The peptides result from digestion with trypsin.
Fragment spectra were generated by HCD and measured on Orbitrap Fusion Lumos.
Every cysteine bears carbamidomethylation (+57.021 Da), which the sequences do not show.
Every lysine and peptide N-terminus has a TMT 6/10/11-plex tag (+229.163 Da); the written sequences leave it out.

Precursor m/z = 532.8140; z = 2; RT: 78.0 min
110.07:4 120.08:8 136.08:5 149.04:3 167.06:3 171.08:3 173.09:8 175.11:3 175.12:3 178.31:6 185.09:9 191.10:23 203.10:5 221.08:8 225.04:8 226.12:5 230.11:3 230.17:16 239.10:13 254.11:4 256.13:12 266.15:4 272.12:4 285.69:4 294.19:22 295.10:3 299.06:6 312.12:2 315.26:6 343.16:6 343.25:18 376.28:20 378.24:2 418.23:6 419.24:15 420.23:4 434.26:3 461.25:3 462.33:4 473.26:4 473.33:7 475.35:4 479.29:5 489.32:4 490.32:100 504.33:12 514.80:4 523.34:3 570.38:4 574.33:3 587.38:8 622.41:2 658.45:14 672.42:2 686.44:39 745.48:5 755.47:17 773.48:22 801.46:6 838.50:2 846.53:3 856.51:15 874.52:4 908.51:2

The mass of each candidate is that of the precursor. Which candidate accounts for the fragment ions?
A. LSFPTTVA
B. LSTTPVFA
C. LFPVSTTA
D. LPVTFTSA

Choose C, LFPVSTTA.

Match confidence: firm
Peak identities: 191.10 y2, 343.25 b1, 490.32 b2, 587.38 b3, 686.44 b4, 773.48 b5, 874.52 b6, 173.09 y2-18, 755.47 b5-18, 856.51 b6-18, 315.26 a1, 462.33 a2, 658.45 a4, 745.48 a5, 846.53 a6, 175.11 int(TT-28), 185.09 int(TT-18), 203.10 int(TT), 120.08 imm(F), 230.17 whole tag